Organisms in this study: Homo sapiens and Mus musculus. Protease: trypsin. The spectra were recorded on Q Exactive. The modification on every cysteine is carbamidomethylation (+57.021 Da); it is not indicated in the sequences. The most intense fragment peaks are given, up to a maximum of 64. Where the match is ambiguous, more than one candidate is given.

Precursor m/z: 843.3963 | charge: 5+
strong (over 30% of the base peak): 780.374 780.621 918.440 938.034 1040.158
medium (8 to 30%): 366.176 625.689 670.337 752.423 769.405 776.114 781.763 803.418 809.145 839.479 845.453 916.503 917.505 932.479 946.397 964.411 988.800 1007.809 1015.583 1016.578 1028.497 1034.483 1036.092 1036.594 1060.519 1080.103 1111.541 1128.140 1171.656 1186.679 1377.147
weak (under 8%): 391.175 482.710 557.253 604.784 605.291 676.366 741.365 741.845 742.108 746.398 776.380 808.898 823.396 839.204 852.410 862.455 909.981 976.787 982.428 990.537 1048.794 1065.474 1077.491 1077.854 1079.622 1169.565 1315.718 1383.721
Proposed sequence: GWFTSGSSTALPGPNPSTMDSGSGDKDRNLSDKWSLFGPR
Confidence in the match: 0.90
Lower-ranked matches: none close
Modifications: none; Chemical formula: C182H274N52O62S; Error: -3.7 ppm; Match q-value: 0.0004; Protein match: Putative monooxygenase p33MONOX (KIAA1191, Q96A73); Position in protein: 190-229; Taxon: Homo sapiens; Precursor neutral mass: 4211.945 Da; Order taken from the database: G1-F3, T4-A10, P12-G13, P14-N15, P16-T18, M19-D20, S21-D25, K26-L30, S31-D32, S35-R40
Assignments: 676.366 -> y6, 862.455 -> y7, 990.537 -> y8, 909.981 -> y15^2+, 1111.541 -> y20^2+, 741.365 -> y20^3+, 823.396 -> y22^3+, 1377.147 -> y25^2+, 918.440 -> y25^3+, 988.800 -> y27^3+, 1040.158 -> y29^3+, 1077.854 -> y30^3+, 391.175 -> b3, 982.428 -> b10, 1007.809 -> b30^3+, 964.411 -> b10-H2O, 1077.491 -> b11-H2O, 366.176 -> int(PGPN)